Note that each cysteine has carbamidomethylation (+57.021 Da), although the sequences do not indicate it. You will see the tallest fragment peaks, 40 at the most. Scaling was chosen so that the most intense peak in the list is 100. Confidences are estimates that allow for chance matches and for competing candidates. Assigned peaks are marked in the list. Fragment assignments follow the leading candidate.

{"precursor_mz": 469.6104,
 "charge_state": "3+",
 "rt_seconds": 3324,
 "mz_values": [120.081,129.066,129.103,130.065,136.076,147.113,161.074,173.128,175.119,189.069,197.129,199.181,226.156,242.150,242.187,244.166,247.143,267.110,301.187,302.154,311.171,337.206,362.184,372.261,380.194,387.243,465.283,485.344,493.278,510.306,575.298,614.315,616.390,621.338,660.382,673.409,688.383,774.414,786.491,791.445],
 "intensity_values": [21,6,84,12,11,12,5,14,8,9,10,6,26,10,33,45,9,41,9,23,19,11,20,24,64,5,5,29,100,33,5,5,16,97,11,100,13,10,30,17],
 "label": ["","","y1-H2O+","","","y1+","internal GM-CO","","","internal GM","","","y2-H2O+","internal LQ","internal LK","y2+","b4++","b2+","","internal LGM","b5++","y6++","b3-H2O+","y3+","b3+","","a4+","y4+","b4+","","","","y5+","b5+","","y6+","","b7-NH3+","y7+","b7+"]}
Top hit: HEILQLGMLKPK
Reliability: confident, 99%
Modified residues: none
Calculated monoisotopic mass: 1405.8115 Da
Mass error: -1.5 ppm
Explained intensity: 83%
Cleavages seen: 10 of 11

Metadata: The proteins underwent trypsin digestion. Tandem mass spectra were obtained on Q Exactive by means of HCD fragmentation.